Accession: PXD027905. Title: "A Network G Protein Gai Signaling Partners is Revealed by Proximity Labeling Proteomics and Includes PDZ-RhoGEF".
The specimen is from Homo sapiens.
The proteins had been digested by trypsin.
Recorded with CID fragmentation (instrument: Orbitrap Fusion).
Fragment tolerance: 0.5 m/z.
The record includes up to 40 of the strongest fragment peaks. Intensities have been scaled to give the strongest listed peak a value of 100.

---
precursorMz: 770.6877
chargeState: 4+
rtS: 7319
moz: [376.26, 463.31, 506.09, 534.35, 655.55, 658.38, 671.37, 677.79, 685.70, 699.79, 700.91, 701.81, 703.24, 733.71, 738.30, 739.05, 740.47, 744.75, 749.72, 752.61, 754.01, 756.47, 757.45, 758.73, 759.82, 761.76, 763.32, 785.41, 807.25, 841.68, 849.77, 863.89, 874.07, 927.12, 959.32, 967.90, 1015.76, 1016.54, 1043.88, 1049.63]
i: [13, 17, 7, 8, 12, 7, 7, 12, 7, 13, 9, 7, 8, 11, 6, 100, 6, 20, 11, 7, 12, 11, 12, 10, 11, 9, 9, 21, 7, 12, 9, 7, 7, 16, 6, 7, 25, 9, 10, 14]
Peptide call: [+229.1629]-APVSALPLAPN[+0.9840]HLGGGAVVLGAESHASK[+229.1629]
Reliability: more likely than not
Neutral mass: 3078.722 Da
Fragment ions: 376.26 y1 | 463.31 y2 | 534.35 y3 | 671.37 y4 | 758.73 y5 | 1015.76 y8 | 841.68 y16++ | 739.05 y21+++ | 655.55 b5 | 1049.63 b9 | 927.12 b18++ | 849.77 b25+++ | 699.79 y12++ or b12++ | 756.47 y14++ or b13++ | 785.41 b14++ or y15++